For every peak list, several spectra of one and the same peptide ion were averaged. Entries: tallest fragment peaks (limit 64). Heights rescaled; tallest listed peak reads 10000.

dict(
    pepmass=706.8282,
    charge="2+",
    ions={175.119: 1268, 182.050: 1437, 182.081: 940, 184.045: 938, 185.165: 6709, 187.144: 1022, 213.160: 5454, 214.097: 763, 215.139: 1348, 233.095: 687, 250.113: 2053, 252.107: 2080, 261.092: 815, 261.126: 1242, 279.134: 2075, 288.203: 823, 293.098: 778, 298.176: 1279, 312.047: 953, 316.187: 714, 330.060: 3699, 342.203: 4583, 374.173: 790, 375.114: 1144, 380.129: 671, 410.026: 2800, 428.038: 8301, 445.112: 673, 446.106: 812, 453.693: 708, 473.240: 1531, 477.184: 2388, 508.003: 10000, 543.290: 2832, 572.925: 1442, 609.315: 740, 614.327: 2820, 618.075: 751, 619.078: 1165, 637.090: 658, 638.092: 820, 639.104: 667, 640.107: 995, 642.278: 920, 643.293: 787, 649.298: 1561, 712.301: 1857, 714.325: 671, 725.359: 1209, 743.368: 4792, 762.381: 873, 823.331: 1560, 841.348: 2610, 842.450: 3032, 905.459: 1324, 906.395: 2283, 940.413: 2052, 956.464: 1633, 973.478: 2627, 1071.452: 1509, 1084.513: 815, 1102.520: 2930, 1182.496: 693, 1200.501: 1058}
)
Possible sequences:
- VLEMVEAGS[Phospho]ELR | 0.99
Formula: C56H98N15O23PS
Share of listed intensity explained: 41%
Organism: Escherichia coli
Marked peaks: a2 at 185.165, b2 at 213.160, y7-H3PO4 at 743.368, b3 at 342.203, y10-H3PO4 at 1102.520, y5-H3PO4 at 543.290, y6-H3PO4 at 614.327, y9-H3PO4 at 973.478, y7 at 841.348, y8 at 940.413, y6 at 712.301, y7-H2O at 823.331, b4 at 473.240, y9 at 1071.452, y1 at 175.119, y10 at 1200.501, y2 at 288.203, internal EM at 261.092, internal LEM at 374.173, y10-H2O at 1182.496, internal EM-CO at 233.095

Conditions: Sampled organism(s): Escherichia coli. The fragmentation method was HCD.